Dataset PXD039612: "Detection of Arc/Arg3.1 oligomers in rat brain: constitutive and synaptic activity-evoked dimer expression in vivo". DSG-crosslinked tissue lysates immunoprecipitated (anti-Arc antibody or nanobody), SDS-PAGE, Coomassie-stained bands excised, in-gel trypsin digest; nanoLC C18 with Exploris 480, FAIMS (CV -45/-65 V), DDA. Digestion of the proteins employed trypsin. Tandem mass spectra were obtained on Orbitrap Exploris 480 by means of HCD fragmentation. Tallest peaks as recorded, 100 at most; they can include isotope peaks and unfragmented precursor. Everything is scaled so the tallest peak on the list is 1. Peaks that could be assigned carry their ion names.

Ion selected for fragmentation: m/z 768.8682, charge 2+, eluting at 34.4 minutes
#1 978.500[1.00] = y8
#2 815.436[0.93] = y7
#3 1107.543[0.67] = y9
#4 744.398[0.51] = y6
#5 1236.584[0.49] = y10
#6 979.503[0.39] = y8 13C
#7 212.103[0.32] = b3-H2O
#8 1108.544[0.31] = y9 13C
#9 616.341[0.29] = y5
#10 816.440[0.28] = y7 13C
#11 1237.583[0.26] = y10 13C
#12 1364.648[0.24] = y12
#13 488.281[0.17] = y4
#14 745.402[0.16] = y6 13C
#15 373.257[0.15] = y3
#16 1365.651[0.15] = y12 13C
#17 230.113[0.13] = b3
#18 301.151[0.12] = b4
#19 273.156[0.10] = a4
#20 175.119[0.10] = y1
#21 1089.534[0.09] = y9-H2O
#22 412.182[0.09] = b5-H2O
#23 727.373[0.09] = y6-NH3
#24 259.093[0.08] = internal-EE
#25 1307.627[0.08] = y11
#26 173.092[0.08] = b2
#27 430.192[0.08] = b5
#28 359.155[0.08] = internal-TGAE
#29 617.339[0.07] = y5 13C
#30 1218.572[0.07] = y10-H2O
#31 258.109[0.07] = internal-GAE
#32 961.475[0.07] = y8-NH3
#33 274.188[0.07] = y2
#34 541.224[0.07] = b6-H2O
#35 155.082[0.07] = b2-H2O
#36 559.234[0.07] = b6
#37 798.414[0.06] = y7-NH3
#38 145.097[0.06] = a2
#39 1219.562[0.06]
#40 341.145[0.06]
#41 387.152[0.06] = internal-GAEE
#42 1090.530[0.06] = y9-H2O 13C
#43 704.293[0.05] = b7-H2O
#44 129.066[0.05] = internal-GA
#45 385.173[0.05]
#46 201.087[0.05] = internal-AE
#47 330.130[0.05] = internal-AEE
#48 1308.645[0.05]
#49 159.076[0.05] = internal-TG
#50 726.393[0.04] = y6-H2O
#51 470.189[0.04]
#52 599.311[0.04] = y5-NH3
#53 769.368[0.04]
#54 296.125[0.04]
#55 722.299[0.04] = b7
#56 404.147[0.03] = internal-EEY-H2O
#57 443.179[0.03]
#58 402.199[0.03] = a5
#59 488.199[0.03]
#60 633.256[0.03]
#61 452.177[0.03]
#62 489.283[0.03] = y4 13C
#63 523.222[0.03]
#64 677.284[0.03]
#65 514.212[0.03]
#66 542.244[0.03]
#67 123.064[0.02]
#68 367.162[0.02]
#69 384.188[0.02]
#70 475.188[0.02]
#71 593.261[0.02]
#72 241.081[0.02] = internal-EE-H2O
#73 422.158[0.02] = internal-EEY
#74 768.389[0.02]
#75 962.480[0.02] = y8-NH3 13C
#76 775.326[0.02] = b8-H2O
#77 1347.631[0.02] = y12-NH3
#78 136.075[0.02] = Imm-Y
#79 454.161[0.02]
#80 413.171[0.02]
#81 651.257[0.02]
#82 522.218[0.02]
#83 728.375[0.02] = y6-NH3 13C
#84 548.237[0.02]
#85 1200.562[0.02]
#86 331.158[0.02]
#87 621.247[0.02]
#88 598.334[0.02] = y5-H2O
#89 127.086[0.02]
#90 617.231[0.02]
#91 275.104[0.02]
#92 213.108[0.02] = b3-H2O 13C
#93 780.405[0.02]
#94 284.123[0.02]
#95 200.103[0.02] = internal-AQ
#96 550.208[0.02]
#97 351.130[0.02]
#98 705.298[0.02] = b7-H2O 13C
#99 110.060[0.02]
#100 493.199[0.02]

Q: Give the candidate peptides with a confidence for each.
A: ATGAEEYAQQDVVR (very strong)